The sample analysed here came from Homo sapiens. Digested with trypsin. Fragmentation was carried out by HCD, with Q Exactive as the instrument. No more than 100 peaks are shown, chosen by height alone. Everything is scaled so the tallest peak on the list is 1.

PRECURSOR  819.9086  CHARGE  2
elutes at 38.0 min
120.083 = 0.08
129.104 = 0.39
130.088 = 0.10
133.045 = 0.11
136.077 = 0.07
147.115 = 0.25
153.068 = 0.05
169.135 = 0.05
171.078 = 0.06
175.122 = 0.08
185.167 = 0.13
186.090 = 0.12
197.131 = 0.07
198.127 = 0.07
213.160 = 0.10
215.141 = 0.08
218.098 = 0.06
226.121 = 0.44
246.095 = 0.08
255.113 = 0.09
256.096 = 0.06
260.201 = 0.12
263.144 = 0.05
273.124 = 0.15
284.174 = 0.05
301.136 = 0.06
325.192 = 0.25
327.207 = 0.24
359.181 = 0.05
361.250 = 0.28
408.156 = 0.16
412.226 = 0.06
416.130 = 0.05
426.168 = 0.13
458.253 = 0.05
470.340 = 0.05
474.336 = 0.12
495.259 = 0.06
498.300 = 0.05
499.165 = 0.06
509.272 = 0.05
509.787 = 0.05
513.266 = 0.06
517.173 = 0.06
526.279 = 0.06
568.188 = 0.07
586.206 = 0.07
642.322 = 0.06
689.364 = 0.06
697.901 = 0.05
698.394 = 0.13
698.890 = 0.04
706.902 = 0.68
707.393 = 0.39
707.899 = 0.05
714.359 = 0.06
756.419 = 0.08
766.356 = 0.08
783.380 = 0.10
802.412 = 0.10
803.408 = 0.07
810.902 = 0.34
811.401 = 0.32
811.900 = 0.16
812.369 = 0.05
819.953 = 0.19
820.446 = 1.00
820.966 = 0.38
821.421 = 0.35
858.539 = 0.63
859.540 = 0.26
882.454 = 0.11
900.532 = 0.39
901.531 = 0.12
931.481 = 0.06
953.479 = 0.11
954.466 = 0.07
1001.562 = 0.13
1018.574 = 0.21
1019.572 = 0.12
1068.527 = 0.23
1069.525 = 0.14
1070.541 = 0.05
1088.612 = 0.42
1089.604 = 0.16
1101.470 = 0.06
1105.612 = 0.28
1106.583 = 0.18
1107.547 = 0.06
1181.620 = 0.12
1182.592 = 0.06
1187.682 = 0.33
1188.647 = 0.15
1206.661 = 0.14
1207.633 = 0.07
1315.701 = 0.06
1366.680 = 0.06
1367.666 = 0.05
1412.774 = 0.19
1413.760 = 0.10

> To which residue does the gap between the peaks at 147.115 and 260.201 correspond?
The peaks are 113.086 apart, matching leucine or isoleucine (L/I) with residue mass 113.084.

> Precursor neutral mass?
1637.803 Da, found by subtracting 1.00728 from the m/z and multiplying the difference by 2.

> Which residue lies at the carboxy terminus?
Lysine, i.e. K.

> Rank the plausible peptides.
QGSC(cam)TSC(cam)PSSIITLK - very strong

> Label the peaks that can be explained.
129.10 y1-H2O, 130.09 y1-NH3, 133.05 Imm-C(cam), 147.12 y1, 186.09 b2, 255.11 b3-H2O, 256.10 b3-NH3, 260.20 y2, 273.12 b3, 361.25 y3, 416.13 b4-NH3, 474.34 y4, 498.30 internal PSSII, 509.79 y9 2+, 517.17 b5-NH3, 810.90 prec-H2O 2+, 811.40 prec-H2O 2+ isotope, 811.90 prec-H2O 2+ 2nd isotope, 858.54 y8, 859.54 y8 isotope, 1001.56 y9-NH3, 1018.57 y9, 1019.57 y9 isotope, 1105.61 y10, 1188.65 y11-H2O, 1206.66 y11, 1366.68 y12

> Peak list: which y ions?
y1, y2, y3, y4, y8, y9, y10, y11 and y12.

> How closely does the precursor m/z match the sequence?
The m/z should be 819.8949 in theory, so the error is +16.7 ppm.

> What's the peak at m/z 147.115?
The ion y1 accounts for m/z 147.115: the last residue (K), charge 1+.